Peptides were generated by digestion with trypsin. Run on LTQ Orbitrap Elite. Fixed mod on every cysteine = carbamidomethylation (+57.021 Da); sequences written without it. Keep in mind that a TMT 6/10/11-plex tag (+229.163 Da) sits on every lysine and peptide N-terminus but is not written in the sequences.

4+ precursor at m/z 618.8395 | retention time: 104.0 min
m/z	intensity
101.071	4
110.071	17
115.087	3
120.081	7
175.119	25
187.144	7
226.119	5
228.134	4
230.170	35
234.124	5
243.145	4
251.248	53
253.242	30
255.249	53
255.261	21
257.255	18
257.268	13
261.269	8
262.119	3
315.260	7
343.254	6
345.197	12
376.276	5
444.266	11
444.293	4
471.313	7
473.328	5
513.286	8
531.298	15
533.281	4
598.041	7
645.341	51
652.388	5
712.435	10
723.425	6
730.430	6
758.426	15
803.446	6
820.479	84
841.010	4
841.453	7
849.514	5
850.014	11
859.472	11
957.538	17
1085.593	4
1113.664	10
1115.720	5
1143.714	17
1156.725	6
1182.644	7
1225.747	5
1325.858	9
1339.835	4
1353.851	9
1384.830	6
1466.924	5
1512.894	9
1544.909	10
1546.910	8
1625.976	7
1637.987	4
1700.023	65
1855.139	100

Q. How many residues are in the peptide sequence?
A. The peptide has 21 residues.

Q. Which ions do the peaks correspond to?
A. 175.119 (y_1) | 444.293 (y_4) | 652.388 (y_6) | 723.425 (y_7) | 820.479 (y_8) | 957.538 (y_9) | 1085.593 (y_10) | 1182.644 (y_11) | 345.197 (b_1) | 444.266 (b_2) | 531.298 (b_3) | 645.341 (b_4) | 758.426 (b_5) | 859.472 (b_6) | 803.446 (y_8-17) | 513.286 (b_3-18) | 730.430 (a_5) | 533.281 (int(PAAHGV)) | 101.071 (imm Q) | 110.071 (imm H) | 120.081 (imm F) | 230.170 (cleaved tag)

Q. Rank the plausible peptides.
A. DVSNLTINFGPQHPAAHGVLR
Confidence in the match: secure, 99%

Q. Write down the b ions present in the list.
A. b1, b2, b3, b4, b5 and b6.